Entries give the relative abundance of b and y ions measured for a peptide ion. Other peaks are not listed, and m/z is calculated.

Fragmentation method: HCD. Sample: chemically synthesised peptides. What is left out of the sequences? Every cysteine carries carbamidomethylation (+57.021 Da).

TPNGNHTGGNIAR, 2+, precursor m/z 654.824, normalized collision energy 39
m/z 175.119 | i 54.98 | label y1
m/z 199.108 | i 20.00 | label b2
m/z 246.156 | i 18.01 | label y2
m/z 359.240 | i 7.00 | label y3
m/z 370.172 | i 5.00 | label b4
m/z 413.220 | i 8.00 | label y8++
m/z 475.707 | i 6.00 | label b10++
m/z 484.215 | i 6.00 | label b5
m/z 498.752 | i 9.00 | label y10++
m/z 530.305 | i 9.00 | label y5
m/z 555.774 | i 18.01 | label y11++
m/z 587.326 | i 75.00 | label y6
m/z 604.300 | i 18.99 | label y12++
m/z 688.374 | i 100.00 | label y7
m/z 825.433 | i 52.00 | label y8
m/z 939.476 | i 20.00 | label y9
m/z 996.497 | i 49.00 | label y10
m/z 1110.540 | i 30.00 | label y11

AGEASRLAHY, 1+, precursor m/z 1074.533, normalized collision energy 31
m/z 258.108 | i 8.00 | label b3
m/z 319.140 | i 52.98 | label y2
m/z 329.146 | i 6.00 | label b4
m/z 390.177 | i 22.00 | label y3
m/z 416.178 | i 5.00 | label b5
m/z 503.261 | i 13.00 | label y4
m/z 572.279 | i 49.00 | label b6
m/z 659.362 | i 5.00 | label y5
m/z 685.363 | i 13.00 | label b7
m/z 746.394 | i 6.00 | label y6
m/z 756.400 | i 21.00 | label b8
m/z 817.432 | i 62.01 | label y7
m/z 893.459 | i 100.00 | label b9
m/z 946.474 | i 2.00 | label y8
m/z 1003.496 | i 2.00 | label y9

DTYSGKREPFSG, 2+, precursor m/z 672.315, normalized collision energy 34
m/z 163.071 | i 18.99 | label y2
m/z 217.082 | i 47.00 | label b2
m/z 310.140 | i 7.00 | label y3
m/z 380.145 | i 7.00 | label b3
m/z 404.701 | i 1.00 | label b7++
m/z 407.193 | i 18.01 | label y4
m/z 410.719 | i 2.00 | label y7++
m/z 439.230 | i 8.00 | label y8++
m/z 467.177 | i 6.00 | label b4
m/z 482.746 | i 38.99 | label y9++
m/z 517.749 | i 6.00 | label b9++
m/z 536.235 | i 3.00 | label y5
m/z 564.278 | i 58.01 | label y10++
m/z 591.283 | i 10.00 | label b10++
m/z 614.801 | i 38.99 | label y11++
m/z 634.799 | i 7.00 | label b11++
m/z 692.336 | i 26.00 | label y6
m/z 808.395 | i 7.00 | label b7
m/z 820.431 | i 13.00 | label y7
m/z 877.453 | i 60.01 | label y8
m/z 937.437 | i 14.00 | label b8
m/z 964.485 | i 100.00 | label y9
m/z 1034.490 | i 2.00 | label b9
m/z 1127.548 | i 33.01 | label y10
m/z 1181.559 | i 3.00 | label b10

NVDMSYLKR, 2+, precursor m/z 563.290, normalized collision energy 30
m/z 175.119 | i 12.00 | label y1
m/z 214.119 | i 28.00 | label b2
m/z 303.214 | i 3.00 | label y2
m/z 329.146 | i 16.00 | label b3
m/z 333.700 | i 1.00 | label y5++
m/z 399.221 | i 6.00 | label y6++
m/z 416.298 | i 4.00 | label y3
m/z 456.734 | i 17.00 | label y7++
m/z 506.268 | i 15.00 | label y8++
m/z 579.361 | i 9.00 | label y4
m/z 666.393 | i 25.00 | label y5
m/z 797.434 | i 24.00 | label y6
m/z 912.461 | i 100.00 | label y7
m/z 1011.529 | i 2.00 | label y8

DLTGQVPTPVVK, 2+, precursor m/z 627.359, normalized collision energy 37
m/z 147.113 | i 11.00 | label y1
m/z 229.118 | i 46.00 | label b2
m/z 246.181 | i 27.00 | label y2
m/z 320.705 | i 4.00 | label y6++
m/z 330.166 | i 16.00 | label b3
m/z 345.250 | i 3.00 | label y3
m/z 387.187 | i 4.00 | label b4
m/z 442.302 | i 99.02 | label y4
m/z 515.246 | i 6.00 | label b5
m/z 543.350 | i 9.00 | label y5
m/z 614.314 | i 3.00 | label b6
m/z 640.403 | i 100.00 | label y6
m/z 739.471 | i 26.00 | label y7
m/z 867.530 | i 3.00 | label y8
m/z 924.551 | i 18.01 | label y9
m/z 1025.599 | i 10.00 | label y10

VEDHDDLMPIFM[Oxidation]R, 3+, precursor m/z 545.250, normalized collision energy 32
m/z 175.119 | i 7.29 | label y1
m/z 229.118 | i 2.08 | label b2
m/z 322.154 | i 2.08 | label y2
m/z 340.183 | i 70.85 | label y5++
m/z 344.145 | i 1.04 | label b3
m/z 356.133 | i 5.21 | label b6++
m/z 405.704 | i 1.04 | label y6++
m/z 412.675 | i 1.04 | label b7++
m/z 469.223 | i 43.75 | label y3
m/z 481.204 | i 6.25 | label b4
m/z 582.307 | i 23.96 | label y4
m/z 596.231 | i 10.42 | label b5
m/z 679.360 | i 100.00 | label y5
m/z 711.258 | i 48.95 | label b6
m/z 810.400 | i 2.08 | label y6
m/z 824.342 | i 96.88 | label b7
m/z 955.383 | i 22.91 | label b8